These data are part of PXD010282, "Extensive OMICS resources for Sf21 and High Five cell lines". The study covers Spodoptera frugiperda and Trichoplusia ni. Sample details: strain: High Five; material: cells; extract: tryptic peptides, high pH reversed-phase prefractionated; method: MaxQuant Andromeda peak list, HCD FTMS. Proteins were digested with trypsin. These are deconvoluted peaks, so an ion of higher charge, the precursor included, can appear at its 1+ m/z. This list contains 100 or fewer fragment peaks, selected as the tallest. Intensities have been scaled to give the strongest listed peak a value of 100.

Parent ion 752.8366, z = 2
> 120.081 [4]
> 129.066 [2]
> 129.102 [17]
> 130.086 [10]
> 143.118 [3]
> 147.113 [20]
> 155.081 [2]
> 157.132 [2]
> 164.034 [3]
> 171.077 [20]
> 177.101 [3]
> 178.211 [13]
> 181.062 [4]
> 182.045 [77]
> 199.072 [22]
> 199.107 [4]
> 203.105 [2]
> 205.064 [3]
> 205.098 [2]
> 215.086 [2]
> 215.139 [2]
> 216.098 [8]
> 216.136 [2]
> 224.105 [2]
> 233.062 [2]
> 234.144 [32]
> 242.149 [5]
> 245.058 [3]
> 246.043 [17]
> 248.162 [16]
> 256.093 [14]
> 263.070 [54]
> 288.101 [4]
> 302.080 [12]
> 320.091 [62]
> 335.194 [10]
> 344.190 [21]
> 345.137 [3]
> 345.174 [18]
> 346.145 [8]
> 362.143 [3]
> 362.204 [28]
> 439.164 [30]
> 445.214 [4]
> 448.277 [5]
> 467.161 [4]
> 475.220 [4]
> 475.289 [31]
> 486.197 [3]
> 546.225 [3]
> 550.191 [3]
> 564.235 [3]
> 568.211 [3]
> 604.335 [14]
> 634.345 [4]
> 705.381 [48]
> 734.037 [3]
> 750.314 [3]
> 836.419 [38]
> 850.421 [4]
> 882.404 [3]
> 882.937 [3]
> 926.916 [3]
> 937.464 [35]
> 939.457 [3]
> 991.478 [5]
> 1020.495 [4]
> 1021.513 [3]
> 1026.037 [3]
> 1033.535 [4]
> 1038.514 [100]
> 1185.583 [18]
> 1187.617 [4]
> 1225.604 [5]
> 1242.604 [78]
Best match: DM(ox)GFTTMTEIQSK
Match probability: 99%
Alternatives: none in contention
Modified residues: oxidation on M2
Chemical formula: C62H101N15O24S2
Intensity explained: 74%
Cleavages seen: 11 of 12
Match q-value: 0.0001
Source protein: ATP-dependent RNA helicase (LOC113496753, A0A7E5VUR3)
Location: 141-153
Annotated peaks: 120.081 is imm. F | 129.102 is y1-H2O | 130.086 is y1-NH3 | 147.113 is y1 | 177.101 is int(GF-CO) | 199.072 is b2-CH4SO | 203.105 is int(TT) | 205.064 is int(M(ox)G) | 205.098 is int(GF) | 216.098 is int(QS) | 216.136 is y2-H2O | 234.144 is y2 | 242.149 is int(IQ) | 245.058 is b2-H2O | 256.093 is b3-CH4SO | 263.070 is b2 | 302.080 is b3-H2O | 320.091 is b3 | 344.190 is y3-H2O | 345.174 is y3-NH3 | 362.204 is y3 | 439.164 is a4 | 467.161 is b4 | 475.220 is int(MTEI) | 475.289 is y4 | 568.211 is b5 | 604.335 is y5 | 705.381 is y6 | 836.419 is y7 | 937.464 is y8 | 1020.495 is y9-H2O | 1038.514 is y9 | 1185.583 is y10 | 1242.604 is y11